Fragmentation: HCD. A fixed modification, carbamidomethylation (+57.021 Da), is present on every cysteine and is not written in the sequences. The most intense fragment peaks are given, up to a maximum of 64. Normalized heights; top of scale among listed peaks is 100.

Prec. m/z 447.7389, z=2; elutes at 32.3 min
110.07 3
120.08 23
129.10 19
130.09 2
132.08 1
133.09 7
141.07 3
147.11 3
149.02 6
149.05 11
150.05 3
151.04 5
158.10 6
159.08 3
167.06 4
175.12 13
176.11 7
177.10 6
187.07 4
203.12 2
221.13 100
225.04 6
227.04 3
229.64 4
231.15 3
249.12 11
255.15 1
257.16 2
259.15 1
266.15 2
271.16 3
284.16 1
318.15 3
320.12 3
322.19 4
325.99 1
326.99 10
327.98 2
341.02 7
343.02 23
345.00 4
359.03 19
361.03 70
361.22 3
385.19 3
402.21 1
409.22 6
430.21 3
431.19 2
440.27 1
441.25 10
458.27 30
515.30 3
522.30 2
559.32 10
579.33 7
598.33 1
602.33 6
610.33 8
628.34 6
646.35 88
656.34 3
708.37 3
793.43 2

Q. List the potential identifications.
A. TFSTPSVR 99%

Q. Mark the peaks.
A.
imm(F)	120.08
y1	175.12
a2	221.13
y4++	229.64
b2	249.12
y2-NH3	257.16
internal PSV-H2O	266.15
y5-H2O++	271.16
internal PSV	284.16
b3-H2O	318.15
y3	361.22
y4-H2O	440.27
y4-NH3	441.25
y4	458.27
y5	559.32
y6-H2O	628.34
y6	646.35

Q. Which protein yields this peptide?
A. Ciliated left-right organizer ZP-N domains-containing protein (CIROZ, Q8N9H9), residues 666 to 673.

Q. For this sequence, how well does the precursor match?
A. Taking 447.7376 as the calculated m/z, the error equals +2.9 ppm.